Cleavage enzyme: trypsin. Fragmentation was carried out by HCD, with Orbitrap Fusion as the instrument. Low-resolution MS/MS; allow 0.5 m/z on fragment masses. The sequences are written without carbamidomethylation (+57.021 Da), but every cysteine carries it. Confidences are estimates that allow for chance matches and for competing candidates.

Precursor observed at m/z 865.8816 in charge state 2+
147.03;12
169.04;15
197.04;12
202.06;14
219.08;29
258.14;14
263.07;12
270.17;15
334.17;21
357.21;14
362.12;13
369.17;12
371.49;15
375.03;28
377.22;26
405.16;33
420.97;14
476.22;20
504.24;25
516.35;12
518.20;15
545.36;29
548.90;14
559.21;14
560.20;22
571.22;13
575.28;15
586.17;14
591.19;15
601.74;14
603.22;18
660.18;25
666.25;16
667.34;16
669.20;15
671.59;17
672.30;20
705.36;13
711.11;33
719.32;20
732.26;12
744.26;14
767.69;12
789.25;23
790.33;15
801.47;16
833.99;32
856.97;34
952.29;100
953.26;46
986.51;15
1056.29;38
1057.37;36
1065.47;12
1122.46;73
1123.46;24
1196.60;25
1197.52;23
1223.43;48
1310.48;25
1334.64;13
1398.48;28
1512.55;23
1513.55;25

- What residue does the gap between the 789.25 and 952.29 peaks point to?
  The residue mass of tyrosine (Y) is 163.06, which matches the gap of 163.04.

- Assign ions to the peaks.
  - 219.08: b2
- 375.03: y3
- 420.97: b4
- 660.18: y6
- 666.25: b7
- 789.25: y7
- 856.97: precursor-H2O++
- 952.29: y8
- 953.26: y8 isotope
- 1065.47: y9
- 1122.46: y10
- 1123.46: y10 isotope
- 1223.43: y11
- 1310.48: y12
- 1512.55: y14
- 1513.55: y14 isotope

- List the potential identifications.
  AM[+15.9949]DSSTGIYEDGLAER
Probability correct: 0.99

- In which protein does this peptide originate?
  Anaerobic ribonucleoside-triphosphate reductase (nrdD, D6GQE0), residues 27 to 42.

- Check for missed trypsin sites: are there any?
  No missed cleavages.

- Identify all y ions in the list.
  y3, y6, y7, y8, y9, y10, y11, y12 and y14.